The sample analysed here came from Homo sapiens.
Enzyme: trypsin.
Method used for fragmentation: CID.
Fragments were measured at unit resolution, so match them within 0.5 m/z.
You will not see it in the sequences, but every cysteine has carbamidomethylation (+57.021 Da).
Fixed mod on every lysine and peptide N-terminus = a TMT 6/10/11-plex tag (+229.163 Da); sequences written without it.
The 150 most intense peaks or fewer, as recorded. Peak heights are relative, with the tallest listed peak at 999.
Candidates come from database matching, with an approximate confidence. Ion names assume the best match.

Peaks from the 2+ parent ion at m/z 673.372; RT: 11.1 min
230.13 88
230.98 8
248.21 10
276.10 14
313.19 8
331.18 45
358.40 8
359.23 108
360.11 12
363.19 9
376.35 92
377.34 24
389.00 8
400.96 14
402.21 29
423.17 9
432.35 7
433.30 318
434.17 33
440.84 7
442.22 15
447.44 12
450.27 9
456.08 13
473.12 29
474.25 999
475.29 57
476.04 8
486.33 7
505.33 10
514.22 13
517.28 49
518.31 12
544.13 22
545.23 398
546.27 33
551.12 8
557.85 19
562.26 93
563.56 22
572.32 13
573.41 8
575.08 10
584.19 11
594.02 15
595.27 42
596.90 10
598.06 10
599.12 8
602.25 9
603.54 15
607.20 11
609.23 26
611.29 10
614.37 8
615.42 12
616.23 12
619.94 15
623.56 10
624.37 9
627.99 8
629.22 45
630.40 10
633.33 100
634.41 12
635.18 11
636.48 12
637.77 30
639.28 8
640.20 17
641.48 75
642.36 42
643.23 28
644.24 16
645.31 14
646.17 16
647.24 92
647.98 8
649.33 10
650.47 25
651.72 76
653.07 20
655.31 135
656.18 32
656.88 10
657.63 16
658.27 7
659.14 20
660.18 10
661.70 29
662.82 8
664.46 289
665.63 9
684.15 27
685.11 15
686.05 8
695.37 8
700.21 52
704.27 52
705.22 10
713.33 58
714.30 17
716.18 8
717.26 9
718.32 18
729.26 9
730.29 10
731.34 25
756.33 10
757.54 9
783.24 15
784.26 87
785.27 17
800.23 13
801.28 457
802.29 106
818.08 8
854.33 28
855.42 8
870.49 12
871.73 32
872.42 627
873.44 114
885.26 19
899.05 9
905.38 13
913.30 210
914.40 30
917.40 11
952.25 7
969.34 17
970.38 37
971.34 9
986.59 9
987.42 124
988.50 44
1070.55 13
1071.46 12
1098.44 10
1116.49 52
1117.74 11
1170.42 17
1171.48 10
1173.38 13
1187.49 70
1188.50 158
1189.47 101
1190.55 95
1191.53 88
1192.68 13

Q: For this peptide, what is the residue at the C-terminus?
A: K = lysine.

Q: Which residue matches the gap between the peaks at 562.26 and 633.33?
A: It works out to 71.07, which fits alanine (A) (residue mass 71.04).

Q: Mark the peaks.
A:
m/z 331.18: a1
m/z 359.23: b1
m/z 360.11: b1 M+1
m/z 376.35: y1
m/z 377.34: y1 M+1
m/z 433.30: y2
m/z 434.17: y2 M+1
m/z 474.25: b2
m/z 475.29: b2 M+1
m/z 517.28: a3
m/z 545.23: b3
m/z 546.27: b3 M+1
m/z 562.26: y3
m/z 633.33: y4
m/z 634.41: y4 M+1
m/z 664.46: prec-H2O++
m/z 704.27: y5
m/z 705.22: y5 M+1
m/z 713.33: b5
m/z 714.30: b5 M+1
m/z 784.26: b6
m/z 785.27: b6 M+1
m/z 801.28: y6
m/z 802.29: y6 M+1
m/z 854.33: y7-H2O
m/z 855.42: y7-H2O M+1
m/z 872.42: y7
m/z 873.44: y7 M+1
m/z 913.30: b7
m/z 914.40: b7 M+1
m/z 987.42: y8
m/z 988.50: y8 M+1

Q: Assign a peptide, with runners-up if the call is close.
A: EDAPAAEGK
Conf.: 99%